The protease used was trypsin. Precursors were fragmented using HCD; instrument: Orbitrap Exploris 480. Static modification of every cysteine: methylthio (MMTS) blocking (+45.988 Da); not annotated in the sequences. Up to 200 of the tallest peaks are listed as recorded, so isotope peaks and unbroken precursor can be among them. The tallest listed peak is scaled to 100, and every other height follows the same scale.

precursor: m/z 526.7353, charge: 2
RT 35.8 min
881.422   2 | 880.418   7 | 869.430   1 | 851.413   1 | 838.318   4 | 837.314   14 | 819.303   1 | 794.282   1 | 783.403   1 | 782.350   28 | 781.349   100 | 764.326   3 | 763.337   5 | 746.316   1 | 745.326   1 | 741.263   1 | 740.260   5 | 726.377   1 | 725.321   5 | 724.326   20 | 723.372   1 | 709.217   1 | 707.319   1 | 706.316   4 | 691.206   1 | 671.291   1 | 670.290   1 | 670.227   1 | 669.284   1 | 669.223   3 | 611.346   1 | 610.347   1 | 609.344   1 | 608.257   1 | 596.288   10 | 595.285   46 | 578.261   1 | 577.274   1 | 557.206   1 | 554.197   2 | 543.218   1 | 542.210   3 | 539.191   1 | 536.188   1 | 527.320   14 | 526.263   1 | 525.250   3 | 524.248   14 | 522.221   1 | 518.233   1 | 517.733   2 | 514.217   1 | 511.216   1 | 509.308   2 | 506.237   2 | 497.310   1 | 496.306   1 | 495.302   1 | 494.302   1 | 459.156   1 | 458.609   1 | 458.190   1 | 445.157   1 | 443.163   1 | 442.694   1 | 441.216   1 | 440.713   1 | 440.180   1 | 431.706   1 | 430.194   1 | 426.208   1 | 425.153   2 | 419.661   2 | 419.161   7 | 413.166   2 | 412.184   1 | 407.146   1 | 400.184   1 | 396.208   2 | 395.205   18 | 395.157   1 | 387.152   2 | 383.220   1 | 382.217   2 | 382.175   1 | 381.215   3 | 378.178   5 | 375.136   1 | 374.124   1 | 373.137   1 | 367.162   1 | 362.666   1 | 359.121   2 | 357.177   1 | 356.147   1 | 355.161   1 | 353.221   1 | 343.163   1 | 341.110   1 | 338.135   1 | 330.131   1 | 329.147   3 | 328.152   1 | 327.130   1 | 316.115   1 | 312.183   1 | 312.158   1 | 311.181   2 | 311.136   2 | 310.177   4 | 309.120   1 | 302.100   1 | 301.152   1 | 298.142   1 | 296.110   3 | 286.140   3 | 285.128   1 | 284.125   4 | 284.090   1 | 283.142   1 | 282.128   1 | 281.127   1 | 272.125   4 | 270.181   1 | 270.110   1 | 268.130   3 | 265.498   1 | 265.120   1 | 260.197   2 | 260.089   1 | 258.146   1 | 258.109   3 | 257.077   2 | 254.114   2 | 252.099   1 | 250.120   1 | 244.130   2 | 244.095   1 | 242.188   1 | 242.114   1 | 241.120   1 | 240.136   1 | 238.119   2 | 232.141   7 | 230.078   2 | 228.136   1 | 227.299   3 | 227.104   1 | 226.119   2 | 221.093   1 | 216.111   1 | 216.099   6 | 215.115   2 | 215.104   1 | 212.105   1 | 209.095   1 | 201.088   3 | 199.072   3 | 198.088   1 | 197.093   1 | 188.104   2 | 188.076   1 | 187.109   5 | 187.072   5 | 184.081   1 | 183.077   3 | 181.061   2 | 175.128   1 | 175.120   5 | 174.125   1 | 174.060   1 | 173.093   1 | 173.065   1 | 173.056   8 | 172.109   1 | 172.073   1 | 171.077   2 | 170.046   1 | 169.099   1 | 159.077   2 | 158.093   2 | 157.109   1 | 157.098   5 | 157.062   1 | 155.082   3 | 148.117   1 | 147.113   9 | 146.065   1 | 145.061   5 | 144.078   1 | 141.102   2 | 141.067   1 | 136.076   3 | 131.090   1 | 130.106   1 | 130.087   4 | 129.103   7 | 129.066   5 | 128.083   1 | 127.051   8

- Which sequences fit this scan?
  - GDVGEAEYGR	99%

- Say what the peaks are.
  - y7, 781.35
- y5, 595.29
- y7 13C, 782.35
- y6, 724.33
- y3, 395.21
- y4, 524.25
- y5 13C, 596.29
- b2, 173.06
- y8, 880.42
- int VG-CO, 129.10
- y2, 232.14
- a2, 145.06
- y3-NH3, 378.18
- int GE, 187.07
- int VG, 157.10
- y7-H2O, 763.34
- y1, 175.12
- int DV-CO, 187.11
- b3, 272.13
- y6-H2O, 706.32
- Y immonium, 136.08
- b4, 329.15
- int EA-H2O, 183.08
- int GEA, 258.11
- int VGE-H2O, 268.13
- int VGE, 286.14
- y7-NH3, 764.33
- int EA, 201.09
- y4 13C, 525.25
- int GE-CO, 159.08
- y8 13C, 881.42
- y3 13C, 396.21
- y1-NH3, 158.09
- b4-H2O, 311.14
- a3, 244.13
- y2-NH3, 215.12
- p-H2O++, 517.73
- int GEAE, 387.15
- b3-H2O, 254.11
- y4-H2O, 506.24
- a4, 301.15
- int DV, 215.10
- b5-H2O, 440.18
- int EA-CO, 173.09
- a5, 430.19
- b5, 458.19
- p-H2O++ 13C, 518.23
- y7-H2O++, 382.18
- y5-H2O, 577.27
- int VGEA, 357.18
- int VG-CO 13C, 130.11
- y8++, 440.71
- y5-NH3, 578.26
- int EAE, 330.13
- y5++, 298.14
- int YG, 221.09
- b6-H2O, 511.22
- y6-H2O 13C, 707.32
- y8++ 13C, 441.22
- y1-H2O, 157.11
- int EA-H2O 13C, 184.08
- b2 13C, 174.06
- int GE 13C, 188.08
- y8-H2O++, 431.71
- y6++, 362.67
- a2 13C, 146.07